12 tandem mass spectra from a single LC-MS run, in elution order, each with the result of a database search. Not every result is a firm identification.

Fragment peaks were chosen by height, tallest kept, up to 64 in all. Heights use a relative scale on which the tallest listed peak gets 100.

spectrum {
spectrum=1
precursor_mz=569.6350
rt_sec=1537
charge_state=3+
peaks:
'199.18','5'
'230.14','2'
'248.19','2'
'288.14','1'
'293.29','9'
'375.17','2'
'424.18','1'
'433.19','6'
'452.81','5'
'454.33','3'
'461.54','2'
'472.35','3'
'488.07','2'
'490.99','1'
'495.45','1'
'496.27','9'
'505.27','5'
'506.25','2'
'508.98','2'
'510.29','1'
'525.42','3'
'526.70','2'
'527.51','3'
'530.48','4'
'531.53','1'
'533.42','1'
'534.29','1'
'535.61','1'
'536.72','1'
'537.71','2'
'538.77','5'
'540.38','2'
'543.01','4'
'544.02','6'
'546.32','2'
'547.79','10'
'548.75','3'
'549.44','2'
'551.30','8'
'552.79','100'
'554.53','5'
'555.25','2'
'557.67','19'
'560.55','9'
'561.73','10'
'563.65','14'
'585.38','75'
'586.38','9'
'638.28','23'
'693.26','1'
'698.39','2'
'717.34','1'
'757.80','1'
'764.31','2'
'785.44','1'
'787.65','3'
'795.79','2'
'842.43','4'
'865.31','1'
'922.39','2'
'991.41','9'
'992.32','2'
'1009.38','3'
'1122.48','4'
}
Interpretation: unidentified

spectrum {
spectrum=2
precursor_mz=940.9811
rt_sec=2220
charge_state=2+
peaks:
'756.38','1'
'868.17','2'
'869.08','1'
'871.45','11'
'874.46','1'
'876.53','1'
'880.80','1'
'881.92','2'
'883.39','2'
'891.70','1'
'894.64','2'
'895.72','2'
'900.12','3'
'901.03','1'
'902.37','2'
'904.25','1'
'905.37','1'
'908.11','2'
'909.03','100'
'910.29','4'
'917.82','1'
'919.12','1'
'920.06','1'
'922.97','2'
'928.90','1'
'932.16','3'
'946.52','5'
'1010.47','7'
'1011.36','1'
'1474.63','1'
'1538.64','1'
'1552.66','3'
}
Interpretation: (+229.16)-LSYYDGM(+15.99)IQLNYR
Estimated confidence: very likely
Runners-up: nothing close
Explained peaks:
mz,ion
871.45,b5
910.29,b6-H2O
932.16,precursor-H2O++
1010.47,y8
1011.36,y8 isotope

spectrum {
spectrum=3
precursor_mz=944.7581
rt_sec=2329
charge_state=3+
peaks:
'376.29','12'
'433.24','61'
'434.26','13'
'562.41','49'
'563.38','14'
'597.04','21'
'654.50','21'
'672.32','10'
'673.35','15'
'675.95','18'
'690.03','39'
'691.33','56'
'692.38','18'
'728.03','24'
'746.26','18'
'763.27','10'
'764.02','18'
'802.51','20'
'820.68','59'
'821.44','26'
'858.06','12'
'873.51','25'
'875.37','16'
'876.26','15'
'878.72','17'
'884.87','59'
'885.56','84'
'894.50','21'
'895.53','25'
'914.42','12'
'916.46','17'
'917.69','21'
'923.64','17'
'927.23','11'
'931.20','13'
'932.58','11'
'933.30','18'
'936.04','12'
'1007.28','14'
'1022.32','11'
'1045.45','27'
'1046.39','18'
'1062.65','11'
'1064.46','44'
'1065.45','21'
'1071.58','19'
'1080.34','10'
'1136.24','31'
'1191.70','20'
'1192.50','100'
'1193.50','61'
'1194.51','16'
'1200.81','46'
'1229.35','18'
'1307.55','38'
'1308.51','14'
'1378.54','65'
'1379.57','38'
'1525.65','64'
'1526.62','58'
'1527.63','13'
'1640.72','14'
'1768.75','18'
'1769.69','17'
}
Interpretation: (+229.16)-ALEEDEEM(+15.99)WFNEDEEEEGK(+229.16)
Estimated confidence: near certain
Runners-up: nothing close
Explained peaks:
mz,ion
376.29,y1
433.24,y2
434.26,y2 isotope
562.41,y3
563.38,y3 isotope
654.50,y9++
672.32,b4
673.35,y4-H2O
690.03,b9++
691.33,y4
692.38,y4 isotope
728.03,y10++
763.27,b10++
820.68,b11++ or y11++
884.87,b12++
894.50,y12++
916.46,b6
1007.28,b14++
1045.45,b7
1046.39,b7 isotope
1062.65,b15-H2O++
1064.46,y7
1065.45,y7 isotope
1071.58,b15++
1136.24,b16++
1192.50,b8
1193.50,y8
1194.51,y8 isotope
1200.81,b17++
1229.35,b18++
1307.55,y9
1308.51,y9 isotope
1378.54,b9
1379.57,b9 isotope
1525.65,b10
1526.62,b10 isotope
1640.72,y11
1768.75,b12
1769.69,b12 isotope

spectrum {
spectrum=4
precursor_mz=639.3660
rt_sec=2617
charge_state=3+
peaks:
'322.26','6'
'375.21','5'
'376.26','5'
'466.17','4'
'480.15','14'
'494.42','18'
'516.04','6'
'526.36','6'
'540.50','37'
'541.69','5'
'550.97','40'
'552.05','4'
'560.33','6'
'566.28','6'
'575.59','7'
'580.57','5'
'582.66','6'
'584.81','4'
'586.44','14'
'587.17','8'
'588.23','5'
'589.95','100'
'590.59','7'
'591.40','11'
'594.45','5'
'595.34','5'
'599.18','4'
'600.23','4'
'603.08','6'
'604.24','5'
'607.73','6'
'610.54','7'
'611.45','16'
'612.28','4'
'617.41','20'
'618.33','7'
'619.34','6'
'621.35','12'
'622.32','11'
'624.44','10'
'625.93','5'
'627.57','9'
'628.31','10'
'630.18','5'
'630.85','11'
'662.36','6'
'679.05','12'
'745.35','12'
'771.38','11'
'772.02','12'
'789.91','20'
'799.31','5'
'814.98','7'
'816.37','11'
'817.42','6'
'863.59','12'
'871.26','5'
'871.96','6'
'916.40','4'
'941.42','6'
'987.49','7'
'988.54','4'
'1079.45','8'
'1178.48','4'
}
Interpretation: (+229.16)-TALFPDLLAQGNASLR
Estimated confidence: very likely
Runners-up: nothing close
Explained peaks:
mz,ion
375.21,y3
494.42,b7++
550.97,b8++
560.33,y5
586.44,b9++
617.41,y6
618.33,y6 isotope
628.31,y12++
662.36,b4
679.05,b11++
745.35,y7
771.38,b13++
814.98,b14++
816.37,y8
817.42,y8 isotope
987.49,b7
988.54,b7 isotope

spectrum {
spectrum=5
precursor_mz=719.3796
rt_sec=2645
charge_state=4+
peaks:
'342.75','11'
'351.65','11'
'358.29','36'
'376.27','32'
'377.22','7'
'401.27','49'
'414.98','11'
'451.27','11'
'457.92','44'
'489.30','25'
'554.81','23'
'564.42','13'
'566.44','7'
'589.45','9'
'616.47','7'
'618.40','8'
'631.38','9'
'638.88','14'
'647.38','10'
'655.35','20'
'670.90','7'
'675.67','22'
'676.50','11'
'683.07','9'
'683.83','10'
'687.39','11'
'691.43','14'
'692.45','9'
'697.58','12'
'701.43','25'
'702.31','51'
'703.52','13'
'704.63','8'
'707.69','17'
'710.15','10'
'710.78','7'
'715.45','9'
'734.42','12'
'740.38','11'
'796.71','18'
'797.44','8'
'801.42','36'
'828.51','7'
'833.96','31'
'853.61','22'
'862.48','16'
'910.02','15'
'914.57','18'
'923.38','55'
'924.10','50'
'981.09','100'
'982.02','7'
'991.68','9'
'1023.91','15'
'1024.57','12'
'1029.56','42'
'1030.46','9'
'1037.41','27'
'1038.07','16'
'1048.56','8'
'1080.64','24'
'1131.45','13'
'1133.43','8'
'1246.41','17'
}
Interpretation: (+229.16)-TAAASAVLDPEEEWEAM(+15.99)LPELK(+229.16)
Estimated confidence: very likely
Runners-up: nothing close
Explained peaks:
mz,ion
358.29,y4++ or y1-H2O
376.27,y1
377.22,y1 isotope
401.27,b7++
414.98,y5++
457.92,b8++
489.30,y2
618.40,y3
631.38,b5
683.83,b12-H2O++
702.31,b6
715.45,y4
801.42,b7
828.51,y5
914.57,b8
923.38,y13++
981.09,y14++
1023.91,b17++
1029.56,b9
1030.46,b9 isotope
1037.41,y15++
1080.64,b18++

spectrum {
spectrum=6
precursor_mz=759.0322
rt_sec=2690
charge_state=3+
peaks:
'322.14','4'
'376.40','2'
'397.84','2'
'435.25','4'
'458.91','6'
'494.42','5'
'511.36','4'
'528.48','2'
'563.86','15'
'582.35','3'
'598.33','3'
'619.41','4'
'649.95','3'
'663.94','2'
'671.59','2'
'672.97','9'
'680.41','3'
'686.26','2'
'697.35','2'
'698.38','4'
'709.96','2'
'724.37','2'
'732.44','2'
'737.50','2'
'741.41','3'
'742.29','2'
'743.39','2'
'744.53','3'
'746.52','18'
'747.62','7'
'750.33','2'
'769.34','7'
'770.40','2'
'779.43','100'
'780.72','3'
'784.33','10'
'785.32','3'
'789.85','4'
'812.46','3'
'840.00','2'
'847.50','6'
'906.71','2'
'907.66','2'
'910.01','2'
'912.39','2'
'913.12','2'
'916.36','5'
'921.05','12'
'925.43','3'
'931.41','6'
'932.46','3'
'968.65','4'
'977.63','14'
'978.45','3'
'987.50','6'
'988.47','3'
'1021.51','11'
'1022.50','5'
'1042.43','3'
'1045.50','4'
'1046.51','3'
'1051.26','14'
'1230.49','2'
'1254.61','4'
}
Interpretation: (+229.16)-YM(+15.99)TQFADQNFSDFLFR
Estimated confidence: very likely
Runners-up: nothing close
Explained peaks:
mz,ion
322.14,y2
435.25,y3
582.35,y4
672.97,b9++
697.35,y5
746.52,b10++
769.34,b4
770.40,b4 isotope
784.33,y6
785.32,y6 isotope
789.85,b11++
916.36,b5
921.05,b13++
931.41,y7
932.46,y7 isotope
977.63,b14++
987.50,b6
988.47,b6 isotope
1045.50,y8
1046.51,y8 isotope
1051.26,b15++
1230.49,b8

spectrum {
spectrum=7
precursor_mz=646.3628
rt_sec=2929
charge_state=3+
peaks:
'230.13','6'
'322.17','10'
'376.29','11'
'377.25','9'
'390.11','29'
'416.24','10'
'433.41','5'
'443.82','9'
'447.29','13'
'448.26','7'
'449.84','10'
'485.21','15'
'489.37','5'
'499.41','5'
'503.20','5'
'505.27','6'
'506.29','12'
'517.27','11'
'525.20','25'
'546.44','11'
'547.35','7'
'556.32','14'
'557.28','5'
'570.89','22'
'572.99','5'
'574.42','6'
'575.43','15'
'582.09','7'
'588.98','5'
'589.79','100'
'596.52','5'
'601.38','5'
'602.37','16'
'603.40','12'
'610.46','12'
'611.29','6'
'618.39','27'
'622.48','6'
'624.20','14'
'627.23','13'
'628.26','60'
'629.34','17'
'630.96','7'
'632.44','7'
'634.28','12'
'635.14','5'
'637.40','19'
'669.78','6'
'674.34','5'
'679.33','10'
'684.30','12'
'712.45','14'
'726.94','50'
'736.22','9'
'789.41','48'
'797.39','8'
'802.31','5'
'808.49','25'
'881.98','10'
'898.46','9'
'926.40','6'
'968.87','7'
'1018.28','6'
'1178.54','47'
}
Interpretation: (+229.16)-QLAGDIALELQAYFR
Estimated confidence: very likely
Runners-up: nothing close
Explained peaks:
mz,ion
322.17,y2
449.84,b7++
485.21,y3
506.29,b8++
525.20,b3-NH3
556.32,y4
557.28,y4 isotope
570.89,b9++
618.39,b10-H2O++
627.23,b10++
669.78,y11++
684.30,y5
726.94,b12++
797.39,y6
808.49,b13++
881.98,b14++
898.46,b7
926.40,y7

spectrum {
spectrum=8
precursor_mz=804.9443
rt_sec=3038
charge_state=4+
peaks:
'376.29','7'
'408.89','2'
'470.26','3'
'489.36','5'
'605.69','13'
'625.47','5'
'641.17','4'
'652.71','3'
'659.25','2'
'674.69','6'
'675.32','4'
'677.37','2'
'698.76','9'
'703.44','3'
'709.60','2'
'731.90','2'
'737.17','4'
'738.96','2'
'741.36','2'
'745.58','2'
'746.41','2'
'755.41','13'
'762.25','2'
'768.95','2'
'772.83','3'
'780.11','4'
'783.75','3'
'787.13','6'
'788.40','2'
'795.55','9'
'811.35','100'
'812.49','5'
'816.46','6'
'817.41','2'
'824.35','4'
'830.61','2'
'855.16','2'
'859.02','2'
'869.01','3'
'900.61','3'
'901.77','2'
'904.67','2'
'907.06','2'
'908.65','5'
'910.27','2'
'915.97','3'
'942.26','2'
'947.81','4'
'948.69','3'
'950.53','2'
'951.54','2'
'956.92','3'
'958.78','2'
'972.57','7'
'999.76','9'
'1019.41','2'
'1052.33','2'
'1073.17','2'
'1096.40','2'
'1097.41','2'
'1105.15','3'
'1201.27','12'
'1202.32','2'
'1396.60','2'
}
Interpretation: (+229.16)-NIM(+15.99)VIPDLYLNAGGVTVSYFEWLK(+229.16)
Estimated confidence: very likely
Runners-up: nothing close
Explained peaks:
mz,ion
376.29,y1
489.36,y2
703.44,b4
816.46,b5
817.41,b5 isotope
830.61,b13++
900.61,y14++
908.65,b15++
951.54,y5
956.92,y15++
999.76,b17-H2O++
1201.27,y19++

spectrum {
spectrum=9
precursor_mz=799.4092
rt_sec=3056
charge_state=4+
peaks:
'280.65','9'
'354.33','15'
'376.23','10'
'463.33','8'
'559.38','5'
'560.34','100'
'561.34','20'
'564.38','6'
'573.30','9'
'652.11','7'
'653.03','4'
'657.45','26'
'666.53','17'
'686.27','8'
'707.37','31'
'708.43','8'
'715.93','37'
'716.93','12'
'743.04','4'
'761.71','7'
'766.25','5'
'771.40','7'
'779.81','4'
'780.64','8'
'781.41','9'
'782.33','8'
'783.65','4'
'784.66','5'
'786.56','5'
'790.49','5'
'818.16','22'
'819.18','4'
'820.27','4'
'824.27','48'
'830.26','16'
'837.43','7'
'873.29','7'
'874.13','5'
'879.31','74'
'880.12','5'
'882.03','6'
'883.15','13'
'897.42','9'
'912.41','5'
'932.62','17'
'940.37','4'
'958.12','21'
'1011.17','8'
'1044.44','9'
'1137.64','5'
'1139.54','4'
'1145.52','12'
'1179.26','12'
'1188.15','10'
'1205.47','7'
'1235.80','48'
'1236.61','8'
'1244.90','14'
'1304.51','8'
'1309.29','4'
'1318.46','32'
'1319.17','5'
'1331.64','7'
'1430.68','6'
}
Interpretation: (+229.16)-YIDYLM(+15.99)TWVQDQLDDETLFPSK(+229.16)
Estimated confidence: near certain
Runners-up: nothing close
Explained peaks:
mz,ion
280.65,y3++
354.33,y4++
376.23,y1
463.33,y2
560.34,y3
561.34,y3 isotope
573.30,b7++
666.53,b8++
707.37,y4
708.43,y4 isotope
715.93,b9++
766.25,b4-H2O
837.43,b11++
883.15,y13++
897.42,b5
932.62,y14++
958.12,b13++
1044.44,b6
1137.64,b16++
1145.52,b7
1179.26,b17-H2O++
1188.15,b17++
1235.80,b18-H2O++
1244.90,b18++
1318.46,b19++
1331.64,b8
1430.68,b9

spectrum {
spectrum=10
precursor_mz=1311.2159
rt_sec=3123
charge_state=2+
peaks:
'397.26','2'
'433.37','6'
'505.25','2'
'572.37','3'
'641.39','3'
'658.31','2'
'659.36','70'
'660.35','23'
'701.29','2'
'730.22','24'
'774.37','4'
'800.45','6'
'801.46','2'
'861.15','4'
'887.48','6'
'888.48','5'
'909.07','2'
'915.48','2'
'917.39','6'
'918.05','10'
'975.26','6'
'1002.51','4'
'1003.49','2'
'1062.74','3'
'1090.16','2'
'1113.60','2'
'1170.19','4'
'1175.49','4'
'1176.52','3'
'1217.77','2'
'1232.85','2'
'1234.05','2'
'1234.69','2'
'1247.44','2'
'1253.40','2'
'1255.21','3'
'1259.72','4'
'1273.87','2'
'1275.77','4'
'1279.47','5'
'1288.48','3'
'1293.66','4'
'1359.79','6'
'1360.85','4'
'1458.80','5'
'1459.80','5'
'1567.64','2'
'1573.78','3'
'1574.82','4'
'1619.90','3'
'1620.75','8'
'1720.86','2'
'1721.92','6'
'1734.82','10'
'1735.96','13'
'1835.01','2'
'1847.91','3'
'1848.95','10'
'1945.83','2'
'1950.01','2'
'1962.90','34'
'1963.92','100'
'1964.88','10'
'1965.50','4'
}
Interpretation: (+42.01)-AGILFEDIFDVK(+229.16)DIDPEGK(+229.16)
Estimated confidence: near certain
Runners-up: nothing close
Explained peaks:
mz,ion
397.26,b4
433.37,y2
641.39,y4-H2O
659.36,y4
660.35,y4 isotope
730.22,y9++
774.37,y5
861.15,y11++
887.48,y6
975.26,y13++
1002.51,y7
1003.49,y7 isotope
1234.69,a11
1359.79,y8
1360.85,y8 isotope
1458.80,y9
1459.80,y9 isotope
1573.78,y10
1619.90,b12
1720.86,y11
1734.82,b13
1735.96,b13 isotope
1847.91,b14
1962.90,b15

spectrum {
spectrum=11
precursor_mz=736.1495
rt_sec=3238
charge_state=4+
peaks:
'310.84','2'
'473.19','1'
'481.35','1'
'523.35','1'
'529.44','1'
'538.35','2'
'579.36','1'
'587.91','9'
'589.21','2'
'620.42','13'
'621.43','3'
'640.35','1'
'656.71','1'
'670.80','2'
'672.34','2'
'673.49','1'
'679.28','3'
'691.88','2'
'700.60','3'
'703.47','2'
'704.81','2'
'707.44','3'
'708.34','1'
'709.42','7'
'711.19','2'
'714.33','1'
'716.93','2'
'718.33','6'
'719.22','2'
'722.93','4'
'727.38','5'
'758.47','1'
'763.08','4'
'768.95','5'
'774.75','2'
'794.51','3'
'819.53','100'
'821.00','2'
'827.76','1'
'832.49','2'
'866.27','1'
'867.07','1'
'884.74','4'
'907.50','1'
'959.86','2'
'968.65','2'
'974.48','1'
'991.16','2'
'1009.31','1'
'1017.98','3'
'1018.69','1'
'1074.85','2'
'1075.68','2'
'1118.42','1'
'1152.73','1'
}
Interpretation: (+229.16)-LFVNEENVNEFLEEVLSSPFK(+229.16)
Estimated confidence: very likely
Runners-up: nothing close
Explained peaks:
mz,ion
310.84,y3++
587.91,b8++
620.42,y3
621.43,y3 isotope
707.44,y4
708.34,y4 isotope
709.42,b10++
763.08,y11++
794.51,y5
832.49,b5
884.74,y13++
968.65,b14++
1017.98,b15++

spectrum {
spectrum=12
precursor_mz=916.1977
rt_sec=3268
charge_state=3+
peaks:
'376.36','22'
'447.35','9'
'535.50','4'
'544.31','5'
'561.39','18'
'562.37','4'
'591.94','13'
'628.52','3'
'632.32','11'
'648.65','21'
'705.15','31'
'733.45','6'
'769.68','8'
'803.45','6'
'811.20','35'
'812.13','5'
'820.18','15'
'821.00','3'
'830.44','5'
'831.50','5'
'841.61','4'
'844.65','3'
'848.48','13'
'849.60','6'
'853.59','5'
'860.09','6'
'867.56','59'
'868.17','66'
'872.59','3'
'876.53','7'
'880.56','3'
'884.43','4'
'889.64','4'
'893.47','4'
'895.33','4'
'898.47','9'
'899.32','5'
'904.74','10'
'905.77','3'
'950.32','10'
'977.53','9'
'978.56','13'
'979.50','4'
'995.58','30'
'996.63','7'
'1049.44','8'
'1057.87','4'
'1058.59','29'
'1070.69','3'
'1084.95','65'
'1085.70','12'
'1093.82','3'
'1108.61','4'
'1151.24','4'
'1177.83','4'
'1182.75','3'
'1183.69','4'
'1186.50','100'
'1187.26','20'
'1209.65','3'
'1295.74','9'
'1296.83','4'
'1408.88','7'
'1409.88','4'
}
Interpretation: (+229.16)-GLLDGGVDILLIETIFDTANAK(+229.16)
Estimated confidence: near certain
Runners-up: nothing close
Explained peaks:
mz,ion
376.36,y1
447.35,y2
561.39,y3
562.37,y3 isotope
591.94,b10++
628.52,b4
632.32,y4
648.65,b11++
705.15,b12++
733.45,y5
769.68,b13++
811.20,b14-H2O++
820.18,b14++
831.50,y6-NH3
841.61,b7
848.48,y6
849.60,y6 isotope
867.56,b15-H2O++
876.53,b15++
950.32,b16++
977.53,y7-H2O
978.56,y7-NH3
979.50,y7-NH3 isotope
995.58,y7
996.63,y7 isotope
1058.59,b18++
1084.95,b19-H2O++
1093.82,b19++
1108.61,y8
1182.75,b10
1186.50,b21++
1209.65,y9
1295.74,b11
1296.83,b11 isotope
1408.88,b12
1409.88,b12 isotope

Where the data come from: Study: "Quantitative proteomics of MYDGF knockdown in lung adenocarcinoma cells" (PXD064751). The biological material was derived from Homo sapiens. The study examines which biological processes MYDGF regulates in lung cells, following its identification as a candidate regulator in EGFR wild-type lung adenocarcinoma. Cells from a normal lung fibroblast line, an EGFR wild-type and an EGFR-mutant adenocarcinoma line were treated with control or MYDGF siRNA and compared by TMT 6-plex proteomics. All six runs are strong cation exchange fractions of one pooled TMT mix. Protease for the digest: trypsin. Fragmentation by CID; spectra measured on Orbitrap Fusion Lumos. Expect fragment mass errors of up to 0.5 m/z.